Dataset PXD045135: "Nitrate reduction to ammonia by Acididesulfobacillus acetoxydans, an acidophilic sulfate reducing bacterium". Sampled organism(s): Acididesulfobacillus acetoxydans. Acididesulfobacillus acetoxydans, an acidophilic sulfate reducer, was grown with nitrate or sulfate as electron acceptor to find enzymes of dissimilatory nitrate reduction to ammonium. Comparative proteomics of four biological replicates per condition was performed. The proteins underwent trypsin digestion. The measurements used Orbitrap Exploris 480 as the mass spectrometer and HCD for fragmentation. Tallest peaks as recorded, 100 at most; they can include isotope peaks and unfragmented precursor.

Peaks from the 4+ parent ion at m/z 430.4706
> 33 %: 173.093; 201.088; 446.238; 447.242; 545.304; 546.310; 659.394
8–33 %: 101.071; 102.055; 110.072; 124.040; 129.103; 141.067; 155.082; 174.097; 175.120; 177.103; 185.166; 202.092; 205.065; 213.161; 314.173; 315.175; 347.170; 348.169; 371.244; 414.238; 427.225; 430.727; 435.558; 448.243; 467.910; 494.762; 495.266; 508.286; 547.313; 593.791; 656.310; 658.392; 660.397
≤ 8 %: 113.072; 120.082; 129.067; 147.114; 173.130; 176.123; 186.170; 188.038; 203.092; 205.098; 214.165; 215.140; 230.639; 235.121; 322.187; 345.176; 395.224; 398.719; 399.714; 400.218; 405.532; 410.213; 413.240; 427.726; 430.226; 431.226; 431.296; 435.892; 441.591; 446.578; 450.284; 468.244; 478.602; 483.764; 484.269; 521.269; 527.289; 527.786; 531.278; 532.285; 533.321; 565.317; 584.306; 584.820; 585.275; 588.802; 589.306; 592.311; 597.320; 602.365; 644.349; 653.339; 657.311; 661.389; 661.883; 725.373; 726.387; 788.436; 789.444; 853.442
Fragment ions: 110.072 imm. H; 427.225 y7++; 141.067 b2-CH4SO+; 467.910 y12+++; 435.558 y11+++; 205.065 b2+; 101.071 imm. Q; 129.103 y1-H2O+; 468.244 y12+++ iso1; 120.082 imm. F; 584.306 y10++; 789.444 y7-CH4SO+; 533.321 y4-CH4SO+; 435.892 y11+++ iso1; 398.719 y6++; 853.442 y7+; 483.764 y8++; 597.320 y4+; 427.726 y7++ iso1; 725.373 y5+; 527.289 y9++; 395.224 y7-CH4SO++; 527.786 y9++ iso1; 147.114 y1+; 450.284 y3+; 484.269 y8++ iso1
Ranked matches:
1. GM[+15.9949]LPHNSLGAQM[+15.9949]FRK - probable, 90%
Precursor error: +8.2 ppm
Bonds covered: 12 of 14
Taxon: Acididesulfobacillus acetoxydans
Measured neutral mass: 1717.853 Da
Order not shown by the fragments: G1-M2, F13-R14
Further peaks fit a co-eluting peptide: AEIVVGDR/2 at m/z 429.74, with 175.120 y1+; 201.088 b2+; 314.173 b3+; 347.170 y3+; 413.240 b4+; 446.238 y4+; 545.304 y5+; 658.392 y6+